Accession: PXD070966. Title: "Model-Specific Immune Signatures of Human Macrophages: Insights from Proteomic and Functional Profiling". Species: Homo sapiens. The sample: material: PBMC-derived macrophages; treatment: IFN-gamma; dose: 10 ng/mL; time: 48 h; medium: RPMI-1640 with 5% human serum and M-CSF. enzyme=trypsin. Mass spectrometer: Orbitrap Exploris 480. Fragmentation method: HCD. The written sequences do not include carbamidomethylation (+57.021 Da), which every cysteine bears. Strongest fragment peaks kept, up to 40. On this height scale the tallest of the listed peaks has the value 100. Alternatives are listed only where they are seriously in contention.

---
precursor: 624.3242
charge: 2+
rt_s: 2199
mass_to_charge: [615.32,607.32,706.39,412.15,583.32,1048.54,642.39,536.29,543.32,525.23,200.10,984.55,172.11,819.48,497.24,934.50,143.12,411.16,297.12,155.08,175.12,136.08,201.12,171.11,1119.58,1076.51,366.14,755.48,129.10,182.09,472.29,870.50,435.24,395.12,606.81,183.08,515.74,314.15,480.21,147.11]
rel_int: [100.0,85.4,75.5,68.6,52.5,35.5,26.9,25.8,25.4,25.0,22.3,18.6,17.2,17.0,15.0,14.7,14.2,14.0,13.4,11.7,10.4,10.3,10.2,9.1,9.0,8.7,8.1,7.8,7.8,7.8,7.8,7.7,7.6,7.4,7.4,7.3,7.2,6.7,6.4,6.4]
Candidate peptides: {"QANDLVATLM(ox)R": "secure"}
PTMs: oxidation on M10
Chemical formula: C51H90N16O18S
Calculated monoisotopic mass: 1246.6340 Da
Mass error: -0.1 ppm
Bonds covered: 9 of 10
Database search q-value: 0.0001
Organism: Homo sapiens
Stretches of unproven order: L9-M10
Peak identities:
615.32,p-H2O++
607.32,y5
706.39,y6
412.15,b4-NH3
1048.54,y9
642.39,y6-CH4SO
536.29,y4
543.32,y5-CH4SO
525.23,b5-NH3
200.10,b2
984.55,y9-CH4SO
172.11,a2
819.48,y7
934.50,y8
143.12,internal VA-CO
411.16,b4-H2O
297.12,b3-NH3
175.12,y1
171.11,internal VA
1119.58,y10
755.48,y7-CH4SO
182.09,b2-H2O
472.29,y4-CH4SO
870.50,y8-CH4SO
435.24,y3
183.08,b2-NH3
314.15,b3